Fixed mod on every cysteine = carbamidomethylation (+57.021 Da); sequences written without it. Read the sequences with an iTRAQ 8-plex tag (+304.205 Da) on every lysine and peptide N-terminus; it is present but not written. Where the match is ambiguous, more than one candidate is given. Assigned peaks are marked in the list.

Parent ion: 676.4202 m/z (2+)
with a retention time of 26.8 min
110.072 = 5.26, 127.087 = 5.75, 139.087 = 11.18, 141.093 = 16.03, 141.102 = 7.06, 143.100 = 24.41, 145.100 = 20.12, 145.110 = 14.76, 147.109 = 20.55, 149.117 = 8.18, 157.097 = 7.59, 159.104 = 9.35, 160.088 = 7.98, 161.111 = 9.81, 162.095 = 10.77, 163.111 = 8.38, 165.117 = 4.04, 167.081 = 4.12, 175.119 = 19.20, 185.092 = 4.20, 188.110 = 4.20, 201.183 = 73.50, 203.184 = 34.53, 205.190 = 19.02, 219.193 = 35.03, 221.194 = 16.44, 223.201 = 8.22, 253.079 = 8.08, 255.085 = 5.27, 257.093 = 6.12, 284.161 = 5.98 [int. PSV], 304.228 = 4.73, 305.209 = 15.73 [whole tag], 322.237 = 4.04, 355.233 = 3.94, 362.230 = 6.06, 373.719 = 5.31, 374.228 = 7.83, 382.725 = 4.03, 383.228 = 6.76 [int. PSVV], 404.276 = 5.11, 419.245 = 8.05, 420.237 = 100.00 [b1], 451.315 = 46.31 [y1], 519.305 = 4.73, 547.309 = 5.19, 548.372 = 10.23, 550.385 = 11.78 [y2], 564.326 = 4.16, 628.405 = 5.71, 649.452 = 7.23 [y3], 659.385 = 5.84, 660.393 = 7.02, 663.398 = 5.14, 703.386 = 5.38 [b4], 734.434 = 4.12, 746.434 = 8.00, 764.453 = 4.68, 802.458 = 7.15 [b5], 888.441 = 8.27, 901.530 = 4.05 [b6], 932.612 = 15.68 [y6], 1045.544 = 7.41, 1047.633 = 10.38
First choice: N[Deamidated]PSVVVK
Confidence: probable
Runners-up: none
Mods: deamidation on N1
Elemental formula: C47[13C]14H106N14[15N]2O17
Bonds covered: 4 of 6
From protein: Collagen alpha-3(VI) chain (COL6A3, P12111)
Location: 1150-1156
Organism: Homo sapiens
Measured neutral mass: 1350.826 Da

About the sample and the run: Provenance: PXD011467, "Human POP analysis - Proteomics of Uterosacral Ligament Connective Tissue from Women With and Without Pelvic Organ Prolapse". In terms of species, the sample is from Homo sapiens. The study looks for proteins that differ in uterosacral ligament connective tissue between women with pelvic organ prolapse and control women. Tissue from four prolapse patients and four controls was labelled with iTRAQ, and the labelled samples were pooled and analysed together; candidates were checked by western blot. The sample: material: uterosacral ligament connective tissue. Proteins were cut into peptides with trypsin. The experiment used Q Exactive as its mass spectrometer.